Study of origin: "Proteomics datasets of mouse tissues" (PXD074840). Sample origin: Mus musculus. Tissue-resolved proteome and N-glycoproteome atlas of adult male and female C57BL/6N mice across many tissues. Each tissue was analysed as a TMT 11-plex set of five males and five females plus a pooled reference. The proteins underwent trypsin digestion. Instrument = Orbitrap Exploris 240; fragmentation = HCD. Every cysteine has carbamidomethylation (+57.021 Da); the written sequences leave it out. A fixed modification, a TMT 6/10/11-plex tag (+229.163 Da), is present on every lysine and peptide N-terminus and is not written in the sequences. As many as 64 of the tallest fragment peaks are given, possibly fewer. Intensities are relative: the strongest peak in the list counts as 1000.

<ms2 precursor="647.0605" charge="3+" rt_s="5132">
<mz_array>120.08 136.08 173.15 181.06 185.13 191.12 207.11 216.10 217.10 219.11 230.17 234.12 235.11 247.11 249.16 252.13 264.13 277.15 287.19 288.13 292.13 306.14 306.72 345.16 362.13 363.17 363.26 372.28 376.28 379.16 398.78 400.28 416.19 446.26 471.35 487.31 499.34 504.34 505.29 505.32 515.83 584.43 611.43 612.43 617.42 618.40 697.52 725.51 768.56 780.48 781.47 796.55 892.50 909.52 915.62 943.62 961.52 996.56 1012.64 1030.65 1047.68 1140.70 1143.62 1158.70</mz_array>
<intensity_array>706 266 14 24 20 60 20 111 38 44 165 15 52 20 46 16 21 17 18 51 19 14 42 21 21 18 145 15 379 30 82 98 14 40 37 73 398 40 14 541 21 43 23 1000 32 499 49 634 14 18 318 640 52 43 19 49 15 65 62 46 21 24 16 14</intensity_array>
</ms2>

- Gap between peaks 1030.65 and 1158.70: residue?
  Spacing 128.05 -> glutamine (Q), residue mass 128.06.

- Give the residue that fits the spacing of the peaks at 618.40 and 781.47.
  The residue matching the gap of 163.07 is tyrosine (Y), residue mass 163.06.

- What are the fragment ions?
  y1 376.28
y2 505.32
y3 618.40
y4 781.47
y5 909.52
y6 996.56
y7 1143.62
b1 287.19
b2 400.28
b3 499.34
b4 612.43
b5 725.51
b6 796.55
b7 943.62
b8 1030.65
b9 1158.70
y2-H2O 487.31
y5-NH3 892.50
b8-H2O 1012.64
b9-H2O 1140.70
a2 372.28
a3 471.35
a4 584.43
a5 697.52
a6 768.56
a7 915.62
IA internal 185.13
AF-CO internal 191.12
FS-CO internal 207.11
SQ internal 216.10
FS-H2O internal 217.10
AF internal 219.11
FS internal 235.11
YL-CO internal 249.16
QY-CO internal 264.13
YL internal 277.15
AFS-H2O internal 288.13
QY internal 292.13
AFS internal 306.14
FSQ-H2O internal 345.16
FSQ internal 363.17
SQY internal 379.16
imm(F) 120.08
imm(Y) 136.08
intact tag 230.17

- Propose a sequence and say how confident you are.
  * GLVLIAFSQYLQ(+0.98)K: high

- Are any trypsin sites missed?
  Zero.

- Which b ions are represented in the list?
  b1, b2, b3, b4, b5, b6, b7, b8 and b9.